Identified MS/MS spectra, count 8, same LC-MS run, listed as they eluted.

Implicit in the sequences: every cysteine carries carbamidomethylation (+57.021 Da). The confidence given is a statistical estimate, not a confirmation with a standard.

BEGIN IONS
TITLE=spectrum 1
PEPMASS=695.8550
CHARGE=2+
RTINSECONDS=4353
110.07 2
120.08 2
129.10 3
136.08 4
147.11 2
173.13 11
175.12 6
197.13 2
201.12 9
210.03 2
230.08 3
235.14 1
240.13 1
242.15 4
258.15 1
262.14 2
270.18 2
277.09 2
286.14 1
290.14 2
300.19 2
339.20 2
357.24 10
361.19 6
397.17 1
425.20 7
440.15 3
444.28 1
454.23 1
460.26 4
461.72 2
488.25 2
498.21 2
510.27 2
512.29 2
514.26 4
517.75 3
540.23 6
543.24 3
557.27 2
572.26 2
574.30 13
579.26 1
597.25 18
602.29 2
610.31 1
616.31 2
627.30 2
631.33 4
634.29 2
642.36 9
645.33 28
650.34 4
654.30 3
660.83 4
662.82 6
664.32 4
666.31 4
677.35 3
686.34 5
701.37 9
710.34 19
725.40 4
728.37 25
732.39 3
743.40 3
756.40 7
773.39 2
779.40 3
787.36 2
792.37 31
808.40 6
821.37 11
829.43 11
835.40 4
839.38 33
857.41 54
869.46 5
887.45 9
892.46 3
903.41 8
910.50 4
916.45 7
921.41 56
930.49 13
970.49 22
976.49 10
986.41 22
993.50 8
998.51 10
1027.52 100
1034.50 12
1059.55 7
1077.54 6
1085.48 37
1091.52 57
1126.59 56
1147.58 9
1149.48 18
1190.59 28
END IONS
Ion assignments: 173.13 is a2, 175.12 is y1, 201.12 is b2, 270.18 is internal-IVG, 286.14 is internal-VAD, 300.19 is b3, 339.20 is b4-H2O, 361.19 is y3, 460.26 is y4, 557.27 is y5-NH3, 574.30 is y5, 645.33 is y6, 728.37 is b7-H2O, 792.37 is y7, 857.41 is y8-CH4SO, 903.41 is y8-H2O, 921.41 is y8, 970.49 is y9-CH4SO, 1027.52 is y10-CH4SO, 1034.50 is y9, 1091.52 is y10, 1126.59 is y11-CH4SO, 1190.59 is y11
Likeliest peptide: SIVGLEM[Oxidation]ANVADR
Confidence: secure
Close rivals: none close
Calculated mass: 1389.6922 Da
Precursor mass error: +2.3 ppm
Explained intensity: 55%
Bonds covered: 10 of 12
Observed mass: 1389.695 Da
Further peaks fit a co-eluting peptide: AAVYM[Oxidation]ELGDYDK, charge 2, m/z 695.81; its peaks: 147.11 is y1, 242.15 is b3, 262.14 is y2, 425.20 is y3, 540.23 is y4, 597.25 is y5, 710.34 is y6, 839.38 is y7, 986.41 is y8, 1149.48 is y9

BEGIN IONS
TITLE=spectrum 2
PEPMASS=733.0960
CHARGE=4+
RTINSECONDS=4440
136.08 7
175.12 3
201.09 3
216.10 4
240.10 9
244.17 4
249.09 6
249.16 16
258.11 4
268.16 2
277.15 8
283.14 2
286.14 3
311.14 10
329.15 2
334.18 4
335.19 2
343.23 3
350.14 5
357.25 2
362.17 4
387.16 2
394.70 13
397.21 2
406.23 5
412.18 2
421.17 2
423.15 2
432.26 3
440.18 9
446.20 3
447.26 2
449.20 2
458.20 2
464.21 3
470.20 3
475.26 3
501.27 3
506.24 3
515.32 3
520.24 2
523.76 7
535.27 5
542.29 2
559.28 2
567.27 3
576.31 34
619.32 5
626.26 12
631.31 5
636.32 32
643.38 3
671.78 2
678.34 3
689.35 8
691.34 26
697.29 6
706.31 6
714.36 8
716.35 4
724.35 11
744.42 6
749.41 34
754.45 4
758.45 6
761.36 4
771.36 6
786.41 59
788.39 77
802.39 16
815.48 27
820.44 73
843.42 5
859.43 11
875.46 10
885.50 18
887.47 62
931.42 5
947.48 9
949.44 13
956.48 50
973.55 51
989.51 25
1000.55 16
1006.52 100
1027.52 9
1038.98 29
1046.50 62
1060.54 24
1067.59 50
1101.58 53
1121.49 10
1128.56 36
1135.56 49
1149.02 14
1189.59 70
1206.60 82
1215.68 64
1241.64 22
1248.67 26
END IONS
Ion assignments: 136.08 is Imm-Y, 175.12 is y1, 216.10 is internal-GAS, 249.16 is a2, 277.15 is b2, 286.14 is internal-GEV, 334.18 is b3, 350.14 is internal-YGE, 394.70 is y8^2+, 432.26 is y4, 449.20 is internal-YGEV, 576.31 is y6, 691.34 is y7, 771.36 is y8-NH3, 788.39 is y8, 859.43 is y9, 956.48 is y10, 1027.52 is y11, 1038.98 is y21^2+, 1128.56 is y12, 1149.02 is y23^2+
Likeliest peptide: IYGEVAGYGASCDAHHITAPAPDGSGLSR
Confidence: secure
Close rivals: none close
Calculated mass: 2928.3461 Da
Precursor mass error: +3.0 ppm
Explained intensity: 22%
Bonds covered: 13 of 28
Observed mass: 2928.355 Da
Further peaks fit a co-eluting peptide: YLEANMTQSALPK, charge 2, m/z 733.38; its peaks: 244.17 is y2, 357.25 is y3, 515.32 is y5, 744.42 is y7, 989.51 is y9, 1060.54 is y10, 1189.59 is y11

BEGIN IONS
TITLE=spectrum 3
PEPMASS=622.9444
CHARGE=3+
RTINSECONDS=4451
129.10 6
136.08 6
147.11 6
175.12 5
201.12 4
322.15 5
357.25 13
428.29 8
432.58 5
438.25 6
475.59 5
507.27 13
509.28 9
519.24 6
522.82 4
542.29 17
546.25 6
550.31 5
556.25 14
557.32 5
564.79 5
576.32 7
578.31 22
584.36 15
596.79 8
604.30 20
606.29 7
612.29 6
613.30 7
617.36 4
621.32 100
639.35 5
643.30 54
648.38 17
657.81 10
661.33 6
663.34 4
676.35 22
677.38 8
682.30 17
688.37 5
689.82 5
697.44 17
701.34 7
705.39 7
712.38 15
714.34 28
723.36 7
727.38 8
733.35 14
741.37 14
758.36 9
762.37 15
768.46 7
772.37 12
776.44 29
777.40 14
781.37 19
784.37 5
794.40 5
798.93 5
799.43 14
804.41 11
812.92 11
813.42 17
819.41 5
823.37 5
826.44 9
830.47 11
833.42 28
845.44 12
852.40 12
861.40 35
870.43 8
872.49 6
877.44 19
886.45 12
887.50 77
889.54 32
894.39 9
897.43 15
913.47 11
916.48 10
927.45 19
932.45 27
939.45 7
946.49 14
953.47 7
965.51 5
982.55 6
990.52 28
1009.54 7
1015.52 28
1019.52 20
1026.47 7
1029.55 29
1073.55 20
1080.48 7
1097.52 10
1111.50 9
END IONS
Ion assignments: 129.10 is y1-H2O, 136.08 is Imm-Y, 147.11 is y1, 201.12 is y2-NH3, 428.29 is y4, 564.79 is y9-CH4SO^2+, 596.79 is y9^2+, 689.82 is y11^2+, 712.38 is y6, 965.51 is y8-CH4SO
Likeliest peptide: SAENSGEYMWHM[Oxidation]PLAK
Confidence: probable
Close rivals: none close
Calculated mass: 1865.8077 Da
Precursor mass error: +2.0 ppm
Explained intensity: 5%
Bonds covered: 5 of 15
Observed mass: 1865.811 Da

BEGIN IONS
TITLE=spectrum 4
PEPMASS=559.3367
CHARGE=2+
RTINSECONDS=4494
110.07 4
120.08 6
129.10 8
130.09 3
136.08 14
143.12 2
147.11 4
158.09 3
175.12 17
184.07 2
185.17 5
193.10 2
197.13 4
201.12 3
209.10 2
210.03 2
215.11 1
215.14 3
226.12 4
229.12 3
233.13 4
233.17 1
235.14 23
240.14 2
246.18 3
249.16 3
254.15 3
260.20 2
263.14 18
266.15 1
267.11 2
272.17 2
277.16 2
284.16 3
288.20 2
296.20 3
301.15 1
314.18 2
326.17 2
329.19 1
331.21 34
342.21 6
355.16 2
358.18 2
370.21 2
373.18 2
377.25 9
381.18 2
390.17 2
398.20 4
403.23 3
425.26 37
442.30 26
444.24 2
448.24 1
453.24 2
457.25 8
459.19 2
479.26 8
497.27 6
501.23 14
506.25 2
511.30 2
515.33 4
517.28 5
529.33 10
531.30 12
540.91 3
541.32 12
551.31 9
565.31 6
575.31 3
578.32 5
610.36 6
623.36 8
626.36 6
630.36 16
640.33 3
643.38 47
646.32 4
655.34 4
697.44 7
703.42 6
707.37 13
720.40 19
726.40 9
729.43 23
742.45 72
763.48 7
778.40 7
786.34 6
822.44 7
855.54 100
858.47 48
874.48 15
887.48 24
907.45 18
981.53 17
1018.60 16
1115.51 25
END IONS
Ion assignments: 129.10 is y1-H2O, 130.09 is y1-NH3, 136.08 is Imm-Y, 147.11 is y1, 235.14 is a2, 246.18 is y2, 263.14 is b2, 266.15 is internal-SPV-H2O, 284.16 is internal-SPV, 296.20 is internal-PVV, 301.15 is internal-VNS, 398.20 is internal-VNSP, 442.30 is y4, 529.33 is y5, 626.36 is y6-NH3, 643.38 is y6, 742.45 is y7, 855.54 is y8, 1018.60 is y9
Likeliest peptide: VYLVNSPVVK
Confidence: secure
Close rivals: none close
Calculated mass: 1116.6543 Da
Precursor mass error: +4.1 ppm
Explained intensity: 38%
Bonds covered: 8 of 9
Observed mass: 1116.659 Da

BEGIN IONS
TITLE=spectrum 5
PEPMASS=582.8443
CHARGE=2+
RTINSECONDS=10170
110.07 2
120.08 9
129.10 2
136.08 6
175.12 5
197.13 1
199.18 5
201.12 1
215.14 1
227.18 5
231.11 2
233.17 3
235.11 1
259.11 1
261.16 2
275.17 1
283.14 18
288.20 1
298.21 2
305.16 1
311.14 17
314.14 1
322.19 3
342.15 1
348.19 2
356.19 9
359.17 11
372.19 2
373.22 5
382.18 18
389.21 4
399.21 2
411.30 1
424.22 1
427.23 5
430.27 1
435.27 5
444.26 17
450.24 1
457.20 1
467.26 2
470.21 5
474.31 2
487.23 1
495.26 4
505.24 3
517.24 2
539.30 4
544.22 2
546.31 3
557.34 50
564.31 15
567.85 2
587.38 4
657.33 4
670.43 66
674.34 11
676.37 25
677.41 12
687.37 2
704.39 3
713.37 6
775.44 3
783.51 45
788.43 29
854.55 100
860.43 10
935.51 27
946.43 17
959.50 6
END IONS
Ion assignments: 120.08 is Imm-F, 136.08 is Imm-Y, 175.12 is y1, 199.18 is internal-LI-CO, 227.18 is internal-LI, 235.11 is internal-YA, 283.14 is a2, 298.21 is internal-ALI, 311.14 is b2, 348.19 is internal-YAL, 356.19 is y3-NH3, 373.22 is y3, 382.18 is b3, 411.30 is internal-ALIL, 427.23 is y4-NH3, 444.26 is y4, 495.26 is b4, 557.34 is y5, 670.43 is y6, 783.51 is y7, 854.55 is y8
Likeliest peptide: FYALILAPTR
Confidence: secure
Close rivals: none close
Calculated mass: 1163.6703 Da
Precursor mass error: +3.2 ppm
Explained intensity: 61%
Bonds covered: 7 of 9
Observed mass: 1163.674 Da

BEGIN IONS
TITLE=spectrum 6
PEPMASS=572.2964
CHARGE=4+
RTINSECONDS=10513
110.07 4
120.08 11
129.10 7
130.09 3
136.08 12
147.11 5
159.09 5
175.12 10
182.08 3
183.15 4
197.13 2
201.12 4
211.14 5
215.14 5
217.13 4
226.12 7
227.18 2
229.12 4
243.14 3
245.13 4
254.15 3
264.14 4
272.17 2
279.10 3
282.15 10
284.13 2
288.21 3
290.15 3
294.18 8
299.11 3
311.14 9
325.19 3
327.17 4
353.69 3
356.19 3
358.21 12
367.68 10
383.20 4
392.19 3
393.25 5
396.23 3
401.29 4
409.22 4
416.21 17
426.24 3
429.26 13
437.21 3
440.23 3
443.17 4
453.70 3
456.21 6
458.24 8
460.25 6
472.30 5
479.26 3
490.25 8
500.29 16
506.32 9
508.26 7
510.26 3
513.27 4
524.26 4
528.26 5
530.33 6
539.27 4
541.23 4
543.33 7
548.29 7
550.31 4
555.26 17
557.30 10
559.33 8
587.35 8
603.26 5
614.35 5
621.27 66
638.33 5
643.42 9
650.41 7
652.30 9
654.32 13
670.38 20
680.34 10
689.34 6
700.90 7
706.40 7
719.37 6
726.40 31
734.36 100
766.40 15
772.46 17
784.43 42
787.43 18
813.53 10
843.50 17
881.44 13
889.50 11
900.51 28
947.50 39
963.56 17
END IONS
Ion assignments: 110.07 is Imm-H, 120.08 is Imm-F, 129.10 is y1-H2O, 130.09 is y1-NH3, 136.08 is Imm-Y, 147.11 is y1, 197.13 is y3^2+, 264.14 is internal-PPS-H2O, 282.15 is internal-PPS, 294.18 is y2, 311.14 is b5^2+, 325.19 is internal-PQV, 367.68 is b6^2+, 393.25 is y3, 416.21 is b7^2+, 508.26 is b9^2+, 541.23 is internal-VYDY, 603.26 is b5-H2O, 621.27 is b5, 719.37 is y12-H2O^2+, 734.36 is b6, 784.43 is y6, 947.50 is y7
Likeliest peptide: RHPDDIPPSPQVYDYIVFK
Confidence: secure
Close rivals: none close
Calculated mass: 2285.1481 Da
Precursor mass error: +3.7 ppm
Explained intensity: 40%
Bonds covered: 9 of 18
Observed mass: 2285.156 Da

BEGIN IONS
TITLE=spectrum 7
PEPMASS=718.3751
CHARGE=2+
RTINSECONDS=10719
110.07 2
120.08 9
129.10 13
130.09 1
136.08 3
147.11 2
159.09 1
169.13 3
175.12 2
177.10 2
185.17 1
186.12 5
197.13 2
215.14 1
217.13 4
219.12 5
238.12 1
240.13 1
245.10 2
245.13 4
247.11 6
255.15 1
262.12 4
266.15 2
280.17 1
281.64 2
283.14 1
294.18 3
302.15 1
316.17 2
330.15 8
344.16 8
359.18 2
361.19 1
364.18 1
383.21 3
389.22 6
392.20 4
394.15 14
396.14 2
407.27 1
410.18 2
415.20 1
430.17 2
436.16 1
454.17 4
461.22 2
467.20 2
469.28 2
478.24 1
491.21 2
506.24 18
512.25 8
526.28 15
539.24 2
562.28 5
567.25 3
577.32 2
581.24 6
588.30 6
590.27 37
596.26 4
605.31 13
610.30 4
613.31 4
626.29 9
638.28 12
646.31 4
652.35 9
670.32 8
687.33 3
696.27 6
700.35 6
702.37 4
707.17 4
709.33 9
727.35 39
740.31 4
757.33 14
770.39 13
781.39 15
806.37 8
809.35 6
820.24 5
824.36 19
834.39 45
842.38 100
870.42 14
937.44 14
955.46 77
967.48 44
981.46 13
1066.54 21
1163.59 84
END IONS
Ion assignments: 120.08 is Imm-F, 129.10 is y1-H2O, 130.09 is y1-NH3, 147.11 is y1, 159.09 is Imm-W, 255.15 is b3-H2O, 294.18 is y2, 359.18 is internal-NML, 383.21 is internal-PVW, 392.20 is internal-MLF, 407.27 is y3, 430.17 is internal-WEN, 469.28 is b5, 506.24 is b9-H2O^2+, 512.25 is internal-PVWE, 626.29 is internal-PVWEN, 652.35 is y5, 757.33 is internal-PVWENM, 781.39 is y6, 967.48 is y7, 1066.54 is y8, 1163.59 is y9
Likeliest peptide: SGKPVWENMLFK
Confidence: secure
Close rivals: none close
Calculated mass: 1434.7330 Da
Precursor mass error: +1.9 ppm
Explained intensity: 30%
Bonds covered: 8 of 11
Observed mass: 1434.736 Da

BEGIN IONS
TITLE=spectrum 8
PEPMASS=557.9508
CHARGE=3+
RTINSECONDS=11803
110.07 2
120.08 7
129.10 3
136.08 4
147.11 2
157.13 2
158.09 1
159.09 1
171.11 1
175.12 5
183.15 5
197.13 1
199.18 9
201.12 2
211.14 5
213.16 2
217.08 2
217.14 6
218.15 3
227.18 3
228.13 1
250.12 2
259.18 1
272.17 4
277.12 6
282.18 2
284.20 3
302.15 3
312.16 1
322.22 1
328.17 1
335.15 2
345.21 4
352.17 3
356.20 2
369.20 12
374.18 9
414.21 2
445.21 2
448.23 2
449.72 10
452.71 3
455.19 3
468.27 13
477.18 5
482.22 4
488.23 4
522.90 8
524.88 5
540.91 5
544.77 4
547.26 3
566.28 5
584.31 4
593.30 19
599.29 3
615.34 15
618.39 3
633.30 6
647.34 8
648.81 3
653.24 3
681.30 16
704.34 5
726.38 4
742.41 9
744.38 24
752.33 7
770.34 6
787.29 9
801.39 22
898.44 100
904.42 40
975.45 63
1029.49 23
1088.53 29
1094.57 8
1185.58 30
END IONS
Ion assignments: 110.07 is Imm-H, 120.08 is Imm-F, 158.09 is y1-NH3, 175.12 is y1, 183.15 is a2, 211.14 is b2, 282.18 is internal-PLA, 352.17 is y3-NH3, 369.20 is y3, 452.71 is y7^2+, 468.27 is y4, 488.23 is y8^2+, 544.77 is y9^2+, 584.31 is b5, 593.30 is y10^2+, 615.34 is y5, 648.81 is y11-H2O^2+, 726.38 is y6-H2O, 744.38 is y6, 904.42 is y7, 975.45 is y8, 1088.53 is y9, 1185.58 is y10
Likeliest peptide: LPFEPLACEFVHGR
Confidence: secure
Close rivals: none close
Calculated mass: 1670.8239 Da
Precursor mass error: +4.0 ppm
Explained intensity: 45%
Bonds covered: 10 of 13
Observed mass: 1670.831 Da

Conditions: The study's record names Homo sapiens and Toxoplasma gondii RH. Sample conditions: strain: RH AP2XII-1 mAID / AP2XI-2 mAID; material: infected human foreskin fibroblast cells; genotype: AP2XII-1 and AP2XI-2 conditional double knockdown (auxin-inducible degron); treatment: indole-3-acetic acid (AP2 depletion); time: 48 h; medium: DMEM with 10% fetal bovine serum. Protein cleavage by trypsin. Instrument for these spectra: Q Exactive HF.